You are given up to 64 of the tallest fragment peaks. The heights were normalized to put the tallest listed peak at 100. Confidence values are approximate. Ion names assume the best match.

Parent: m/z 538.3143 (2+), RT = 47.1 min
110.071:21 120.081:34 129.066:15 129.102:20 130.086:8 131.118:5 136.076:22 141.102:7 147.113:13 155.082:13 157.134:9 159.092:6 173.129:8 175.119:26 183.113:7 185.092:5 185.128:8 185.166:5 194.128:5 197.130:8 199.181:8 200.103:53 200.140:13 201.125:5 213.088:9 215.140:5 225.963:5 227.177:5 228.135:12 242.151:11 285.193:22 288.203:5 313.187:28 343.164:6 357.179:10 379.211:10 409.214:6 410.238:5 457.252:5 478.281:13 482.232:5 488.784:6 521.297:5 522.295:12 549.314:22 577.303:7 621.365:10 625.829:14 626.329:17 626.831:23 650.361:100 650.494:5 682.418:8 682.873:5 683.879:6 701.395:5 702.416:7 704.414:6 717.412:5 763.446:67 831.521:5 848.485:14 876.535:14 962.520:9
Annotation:
175.119  y1+
379.211  y3+
478.281  y4+
549.314  y5+
650.361  y6+
763.446  y7+
876.535  y8+
129.066  b2+
200.103  b3+
313.187  b4+
285.193  a4+
157.134  internal AL-CO
185.128  internal AL
197.130  internal IT-H2O
199.181  internal LI-CO
215.140  internal IT
227.177  internal LI
228.135  internal AVG
120.081  imm. F
Match: GAALITAVGFR - 0.99
Mods: none | Molecular formula: C49H82N14O13 | Intensity explained: 54% | Bond coverage: 8 of 10 | Observed mass: 1074.614 Da

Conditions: The biological material was derived from Scophthalmus maximus. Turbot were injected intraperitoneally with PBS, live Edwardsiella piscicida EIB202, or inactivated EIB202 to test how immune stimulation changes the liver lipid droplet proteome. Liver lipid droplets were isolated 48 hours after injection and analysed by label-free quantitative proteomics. Conditions of this sample: material: liver lipid droplets; time: 48 hours post-injection; treatment: PBS injection (control). The peptides come from proteins digested with trypsin. Instrument = Q Exactive HF; fragmentation = HCD.